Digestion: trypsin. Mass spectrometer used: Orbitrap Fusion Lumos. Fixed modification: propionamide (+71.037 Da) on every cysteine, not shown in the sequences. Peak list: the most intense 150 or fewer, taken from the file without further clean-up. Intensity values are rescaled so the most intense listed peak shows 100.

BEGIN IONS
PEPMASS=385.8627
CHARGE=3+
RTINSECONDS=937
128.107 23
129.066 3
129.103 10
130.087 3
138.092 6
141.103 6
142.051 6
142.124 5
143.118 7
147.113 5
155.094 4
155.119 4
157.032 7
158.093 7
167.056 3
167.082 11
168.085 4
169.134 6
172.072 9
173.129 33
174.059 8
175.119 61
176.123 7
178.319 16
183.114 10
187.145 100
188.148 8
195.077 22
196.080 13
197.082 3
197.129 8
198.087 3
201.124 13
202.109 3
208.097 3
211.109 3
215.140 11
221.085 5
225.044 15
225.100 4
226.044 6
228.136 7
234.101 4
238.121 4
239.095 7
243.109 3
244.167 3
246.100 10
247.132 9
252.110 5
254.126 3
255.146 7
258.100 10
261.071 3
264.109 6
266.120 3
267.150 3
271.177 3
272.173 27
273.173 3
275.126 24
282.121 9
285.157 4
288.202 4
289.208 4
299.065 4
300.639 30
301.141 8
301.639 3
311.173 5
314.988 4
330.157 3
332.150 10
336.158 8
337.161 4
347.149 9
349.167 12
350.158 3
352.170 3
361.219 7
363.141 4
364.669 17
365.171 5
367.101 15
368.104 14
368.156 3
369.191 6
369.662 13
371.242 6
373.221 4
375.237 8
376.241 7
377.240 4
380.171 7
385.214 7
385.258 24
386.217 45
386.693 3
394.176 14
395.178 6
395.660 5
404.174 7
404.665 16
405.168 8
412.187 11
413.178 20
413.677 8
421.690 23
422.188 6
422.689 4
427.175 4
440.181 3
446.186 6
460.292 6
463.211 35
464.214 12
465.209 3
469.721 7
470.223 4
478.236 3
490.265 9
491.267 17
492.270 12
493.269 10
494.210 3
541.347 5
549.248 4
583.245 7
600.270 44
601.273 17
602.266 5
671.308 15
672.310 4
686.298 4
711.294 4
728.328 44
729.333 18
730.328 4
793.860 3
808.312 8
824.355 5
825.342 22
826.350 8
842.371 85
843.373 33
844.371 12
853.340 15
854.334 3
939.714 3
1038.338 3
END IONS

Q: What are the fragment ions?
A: {"175.119": "y1", "349.167": "y2", "463.211": "y3", "600.270": "y4", "300.639": "y4++", "671.308": "y5", "336.158": "y5++", "728.328": "y6", "364.669": "y6++", "842.371": "y7", "421.690": "y7++", "478.236": "y8++", "201.124": "b2", "158.093": "y1-NH3", "446.186": "y3-NH3", "583.245": "y4-NH3", "825.342": "y7-NH3", "413.178": "y7-NH3++", "469.721": "y8-NH3++", "183.114": "b2-H2O", "173.129": "a2", "129.066": "GA internal", "172.072": "NG internal", "187.145": "TI-CO internal", "197.129": "TI-H2O internal", "215.140": "TI internal", "228.136": "IN internal", "243.109": "NGA internal", "252.110": "HN internal", "285.157": "ING internal", "380.171": "NGAH internal", "176.123": "y1 M+1", "188.148": "TI-CO internal M+1", "301.141": "y4++ M+1", "365.171": "y6++ M+1", "413.677": "y7-NH3++ M+1", "422.188": "y7++ M+1", "422.689": "y7++ M+2", "464.214": "y3 M+1", "470.223": "y8-NH3++ M+1", "601.273": "y4 M+1", "672.310": "y5 M+1", "729.333": "y6 M+1", "826.350": "y7-NH3 M+1", "843.373": "y7 M+1", "844.371": "y7 M+2"}

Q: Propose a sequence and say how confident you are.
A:
1. VTINGAHNCR [0.99]

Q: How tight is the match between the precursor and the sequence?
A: Referenced to the computed m/z of 385.8611, the error is +4.1 ppm.